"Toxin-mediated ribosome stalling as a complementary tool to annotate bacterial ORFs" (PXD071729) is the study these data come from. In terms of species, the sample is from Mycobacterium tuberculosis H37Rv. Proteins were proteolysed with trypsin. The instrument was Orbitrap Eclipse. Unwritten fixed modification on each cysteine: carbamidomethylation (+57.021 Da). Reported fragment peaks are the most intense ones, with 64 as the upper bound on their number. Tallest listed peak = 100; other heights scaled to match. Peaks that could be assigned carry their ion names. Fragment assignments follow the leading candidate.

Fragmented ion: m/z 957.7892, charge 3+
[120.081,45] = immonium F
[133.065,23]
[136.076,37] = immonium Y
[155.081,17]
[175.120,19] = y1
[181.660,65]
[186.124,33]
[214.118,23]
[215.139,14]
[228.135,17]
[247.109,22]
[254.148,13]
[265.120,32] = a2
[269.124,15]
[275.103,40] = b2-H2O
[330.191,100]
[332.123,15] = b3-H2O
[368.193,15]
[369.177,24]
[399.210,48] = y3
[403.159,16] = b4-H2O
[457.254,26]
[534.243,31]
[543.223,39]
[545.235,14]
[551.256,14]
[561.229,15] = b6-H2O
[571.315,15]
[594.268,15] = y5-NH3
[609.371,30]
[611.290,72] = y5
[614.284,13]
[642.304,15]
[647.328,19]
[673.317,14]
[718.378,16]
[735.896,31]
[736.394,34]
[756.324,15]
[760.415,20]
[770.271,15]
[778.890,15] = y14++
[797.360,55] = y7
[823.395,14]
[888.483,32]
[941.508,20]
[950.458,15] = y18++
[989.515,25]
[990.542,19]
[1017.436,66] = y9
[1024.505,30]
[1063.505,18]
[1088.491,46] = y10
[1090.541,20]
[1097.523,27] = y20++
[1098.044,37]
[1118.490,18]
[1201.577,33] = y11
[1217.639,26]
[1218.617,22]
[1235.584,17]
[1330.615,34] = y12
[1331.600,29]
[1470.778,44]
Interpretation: EYGAGTVFFAGQSLLELAGYGEPDHSR (90%)
Calculated monoisotopic mass: 2870.3511 Da; Intensity explained: 37%; Source protein: Conserved protein (Rv0546c, O06412); Location: 33-59; Protein's organism: Mycobacterium tuberculosis; Precursor neutral mass: 2870.346 Da